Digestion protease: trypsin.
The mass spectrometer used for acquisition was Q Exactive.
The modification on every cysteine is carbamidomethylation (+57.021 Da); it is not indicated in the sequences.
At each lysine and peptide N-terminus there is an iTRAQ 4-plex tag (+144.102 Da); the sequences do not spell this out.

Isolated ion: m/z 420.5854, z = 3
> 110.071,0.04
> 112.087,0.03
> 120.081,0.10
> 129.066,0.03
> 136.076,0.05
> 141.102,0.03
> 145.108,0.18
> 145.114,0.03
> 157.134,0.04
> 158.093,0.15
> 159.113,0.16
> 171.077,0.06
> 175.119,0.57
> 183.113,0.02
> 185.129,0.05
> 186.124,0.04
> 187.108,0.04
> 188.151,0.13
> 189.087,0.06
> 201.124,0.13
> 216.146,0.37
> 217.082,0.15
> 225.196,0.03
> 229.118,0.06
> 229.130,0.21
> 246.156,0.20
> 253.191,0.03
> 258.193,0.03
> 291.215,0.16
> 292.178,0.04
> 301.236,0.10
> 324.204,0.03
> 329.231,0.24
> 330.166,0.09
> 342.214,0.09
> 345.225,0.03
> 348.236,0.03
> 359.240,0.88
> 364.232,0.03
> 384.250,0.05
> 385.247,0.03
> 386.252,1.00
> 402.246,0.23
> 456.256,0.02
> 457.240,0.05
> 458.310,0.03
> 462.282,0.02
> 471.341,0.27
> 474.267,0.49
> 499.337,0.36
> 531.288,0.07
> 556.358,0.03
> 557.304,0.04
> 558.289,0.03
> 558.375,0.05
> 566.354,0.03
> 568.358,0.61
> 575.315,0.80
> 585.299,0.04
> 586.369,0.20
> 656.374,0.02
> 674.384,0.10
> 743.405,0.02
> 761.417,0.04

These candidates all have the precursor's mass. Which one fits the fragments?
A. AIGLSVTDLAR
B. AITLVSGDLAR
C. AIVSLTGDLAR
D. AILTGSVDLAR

Answer: A

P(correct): 0.99
Explained peaks:
m/z 175.119: y1
m/z 246.156: y2
m/z 359.240: y3
m/z 474.267: y4
m/z 575.315: y5
m/z 674.384: y6
m/z 761.417: y7
m/z 216.146: b1
m/z 329.231: b2
m/z 386.252: b3
m/z 499.337: b4
m/z 586.369: b5
m/z 158.093: y1-NH3
m/z 229.130: y2-NH3
m/z 342.214: y3-NH3
m/z 456.256: y4-H2O
m/z 457.240: y4-NH3
m/z 557.304: y5-H2O
m/z 558.289: y5-NH3
m/z 656.374: y6-H2O
m/z 743.405: y7-H2O
m/z 568.358: b5-H2O
m/z 188.151: a1
m/z 301.236: a2
m/z 471.341: a4
m/z 558.375: a5
m/z 157.134: internal-LA-CO
m/z 159.113: internal-SV-CO
m/z 183.113: internal-LS-H2O
m/z 185.129: internal-LA
m/z 187.108: internal-SV
m/z 189.087: internal-TD-CO
m/z 201.124: internal-LS
m/z 217.082: internal-TD
m/z 229.118: internal-DL
m/z 330.166: internal-TDL
m/z 112.087: immonium R-NH3
m/z 145.108: intact tag